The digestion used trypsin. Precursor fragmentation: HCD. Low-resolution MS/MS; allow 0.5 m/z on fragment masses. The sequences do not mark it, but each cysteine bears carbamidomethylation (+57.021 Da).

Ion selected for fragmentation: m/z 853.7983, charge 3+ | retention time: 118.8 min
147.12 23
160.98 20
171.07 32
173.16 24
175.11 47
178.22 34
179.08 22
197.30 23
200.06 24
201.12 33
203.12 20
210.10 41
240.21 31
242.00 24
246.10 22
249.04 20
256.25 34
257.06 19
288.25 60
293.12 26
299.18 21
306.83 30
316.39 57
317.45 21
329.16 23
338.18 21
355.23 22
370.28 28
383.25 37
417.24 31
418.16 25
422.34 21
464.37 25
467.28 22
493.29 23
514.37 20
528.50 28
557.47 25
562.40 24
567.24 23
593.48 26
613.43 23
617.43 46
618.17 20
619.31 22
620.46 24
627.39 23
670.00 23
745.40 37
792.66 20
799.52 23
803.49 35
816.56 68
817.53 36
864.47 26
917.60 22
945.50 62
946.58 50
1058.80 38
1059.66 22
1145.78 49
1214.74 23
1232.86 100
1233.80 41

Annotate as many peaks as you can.
m/z 175.11: y1
m/z 288.25: y2
m/z 417.24: y3
m/z 617.43: y5
m/z 745.40: y6
m/z 816.56: y7
m/z 945.50: y8
m/z 1058.80: y9
m/z 1145.78: y10
m/z 1232.86: y11
m/z 803.49: b7
m/z 1214.74: b11
m/z 817.53: y7 13C
m/z 1059.66: y9 13C
m/z 1233.80: y11 13C

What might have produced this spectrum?
YAAQLQQIQGLISSIEAQLSELR, 99%

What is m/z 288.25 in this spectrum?
m/z 288.25 represents y2, namely the last 2 residues (LR), charge 1+.

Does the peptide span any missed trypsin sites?
Missed cleavages: none.